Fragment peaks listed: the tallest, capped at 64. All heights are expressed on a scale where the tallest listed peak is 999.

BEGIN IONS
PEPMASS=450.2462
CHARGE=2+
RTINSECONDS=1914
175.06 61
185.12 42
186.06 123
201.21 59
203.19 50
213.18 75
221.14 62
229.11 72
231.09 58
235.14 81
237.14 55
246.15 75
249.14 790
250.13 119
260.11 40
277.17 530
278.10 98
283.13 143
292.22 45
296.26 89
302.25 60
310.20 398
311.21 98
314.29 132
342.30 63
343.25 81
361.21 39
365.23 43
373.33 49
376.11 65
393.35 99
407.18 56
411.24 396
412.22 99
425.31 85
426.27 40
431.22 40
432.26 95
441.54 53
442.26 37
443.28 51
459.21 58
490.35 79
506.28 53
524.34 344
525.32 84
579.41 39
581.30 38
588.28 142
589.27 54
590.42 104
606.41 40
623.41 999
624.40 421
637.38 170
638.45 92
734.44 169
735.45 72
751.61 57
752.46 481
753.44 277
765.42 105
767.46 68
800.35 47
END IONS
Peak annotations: 310.20 y2 +YK, 411.24 y3 +T, 524.34 y4 +L, 623.41 y5 +V, 752.46 y6 +E, 277.17 b2 +FE, 590.42 b5 +VLT, 753.44 b6 +Y, 292.22 y2-H2O, 393.35 y3-H2O, 506.28 y4-H2O, 606.41 y5-NH3, 734.44 y6-H2O, 249.14 a2, 412.22 y3 13C, 525.32 y4 13C, 624.40 y5 13C
Candidate peptides:
1. FEVLTYK (99%)
Monoisotopic mass: 898.4800 Da
Precursor mass error: -2.4 ppm
Matched intensity: 61%
Backbone bonds with an ion: 6 of 6
Measured neutral mass: 898.478 Da
Order not fixed by the main ion series: none

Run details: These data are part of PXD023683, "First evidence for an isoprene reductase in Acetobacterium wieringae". The proteins were cleaved with trypsin. Tandem mass spectra were obtained on Orbitrap Fusion Lumos by means of HCD fragmentation. Fragment m/z values are accurate only to about 0.5.